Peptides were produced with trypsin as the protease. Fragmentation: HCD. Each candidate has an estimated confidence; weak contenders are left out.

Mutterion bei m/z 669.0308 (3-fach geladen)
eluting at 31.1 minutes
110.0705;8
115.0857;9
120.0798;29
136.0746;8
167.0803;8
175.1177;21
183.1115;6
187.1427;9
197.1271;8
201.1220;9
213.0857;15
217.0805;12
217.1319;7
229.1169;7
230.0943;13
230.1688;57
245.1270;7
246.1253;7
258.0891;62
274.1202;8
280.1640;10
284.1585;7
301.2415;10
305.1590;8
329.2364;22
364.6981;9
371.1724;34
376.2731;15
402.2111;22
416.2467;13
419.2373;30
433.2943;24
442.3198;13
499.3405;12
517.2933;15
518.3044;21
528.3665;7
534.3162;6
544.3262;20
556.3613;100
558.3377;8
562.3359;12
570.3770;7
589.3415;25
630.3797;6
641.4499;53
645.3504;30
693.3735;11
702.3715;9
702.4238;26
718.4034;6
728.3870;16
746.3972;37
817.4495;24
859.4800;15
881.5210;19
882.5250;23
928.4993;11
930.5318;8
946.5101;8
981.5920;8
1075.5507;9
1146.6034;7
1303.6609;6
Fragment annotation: 175.12 = y1 +R, 419.24 = y3 +PF, 518.30 = y4 +V, 589.34 = y5 +A, 702.42 = y6 +L, 817.45 = y7 +D, 930.53 = y8 +L, 1146.60 = y10 +SE, 416.25 = b1 +(tmt)-W, 517.29 = b2 +T, 645.35 = b3 +Q, 746.40 = b4 +T, 859.48 = b5 +L, 946.51 = b6 +S, 1075.55 = b7 +E, 1303.66 = b9 +LD, 305.16 = y2-NH3, 402.21 = y3-NH3, 728.39 = b4-H2O, 928.50 = b6-H2O, 718.40 = a4, 120.08 = immonium F, 230.17 = cleaved tag
Best match: (tmt)-WTQTLSELDLAVPFR
Posterior probability: 0.99
Other candidates: none in contention
PTMs: a TMT 6/10/11-plex tag on the N-terminus
Mass error: -8.8 ppm
Matched intensity: 41%
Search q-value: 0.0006